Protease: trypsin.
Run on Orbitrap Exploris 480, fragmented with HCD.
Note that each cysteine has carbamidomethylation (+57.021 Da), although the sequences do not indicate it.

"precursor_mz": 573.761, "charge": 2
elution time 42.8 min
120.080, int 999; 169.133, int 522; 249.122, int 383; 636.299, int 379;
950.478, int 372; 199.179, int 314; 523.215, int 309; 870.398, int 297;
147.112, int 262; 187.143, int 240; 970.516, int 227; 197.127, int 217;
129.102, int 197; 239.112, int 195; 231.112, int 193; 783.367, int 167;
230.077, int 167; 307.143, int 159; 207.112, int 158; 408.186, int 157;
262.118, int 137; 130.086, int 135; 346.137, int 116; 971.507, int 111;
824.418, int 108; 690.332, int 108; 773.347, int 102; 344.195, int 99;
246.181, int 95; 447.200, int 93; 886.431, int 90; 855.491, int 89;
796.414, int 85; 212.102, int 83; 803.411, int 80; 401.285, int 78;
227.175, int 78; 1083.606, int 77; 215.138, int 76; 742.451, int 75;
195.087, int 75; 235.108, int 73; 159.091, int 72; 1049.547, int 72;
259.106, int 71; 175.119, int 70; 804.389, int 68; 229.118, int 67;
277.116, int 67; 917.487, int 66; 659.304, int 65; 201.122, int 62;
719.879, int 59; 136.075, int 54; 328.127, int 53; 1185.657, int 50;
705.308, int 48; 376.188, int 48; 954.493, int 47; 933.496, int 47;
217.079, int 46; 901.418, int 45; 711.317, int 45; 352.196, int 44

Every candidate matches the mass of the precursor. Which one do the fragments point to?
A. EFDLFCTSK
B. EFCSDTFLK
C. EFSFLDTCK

Answer: C

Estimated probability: 0.99
Peak assignments: 120.080 immonium F, 129.102 y1-H2O, 130.086 y1-NH3, 147.112 y1, 249.122 a2, 259.106 b2-H2O, 277.116 b2, 307.143 y2, 346.137 b3-H2O, 408.186 y3, 523.215 y4, 636.299 y5, 783.367 y6, 870.398 y7